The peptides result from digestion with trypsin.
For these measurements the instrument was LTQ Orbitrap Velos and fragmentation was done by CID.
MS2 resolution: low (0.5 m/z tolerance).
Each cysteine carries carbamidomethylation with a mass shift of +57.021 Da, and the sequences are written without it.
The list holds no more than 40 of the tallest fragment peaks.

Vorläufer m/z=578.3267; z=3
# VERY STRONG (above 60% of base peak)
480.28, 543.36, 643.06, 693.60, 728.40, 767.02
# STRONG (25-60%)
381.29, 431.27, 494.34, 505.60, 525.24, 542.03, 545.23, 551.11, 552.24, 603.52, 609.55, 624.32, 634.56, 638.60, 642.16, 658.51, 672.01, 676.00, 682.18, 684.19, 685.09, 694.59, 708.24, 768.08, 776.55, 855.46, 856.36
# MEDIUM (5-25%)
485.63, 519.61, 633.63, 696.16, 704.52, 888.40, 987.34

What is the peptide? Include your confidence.
- EAFTNK[Label:2H(4)]PNVFTVVTR[Label:13C(6)] - 0.99

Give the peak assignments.
- 381.29: y3
- 431.27: b4-H2O
- 480.28: y4
- 494.34: b9-H2O++
- 519.61: y9++
- 643.06: y11++
- 693.60: y12++
- 728.40: y6
- 767.02: y13++
- 888.40: b8-H2O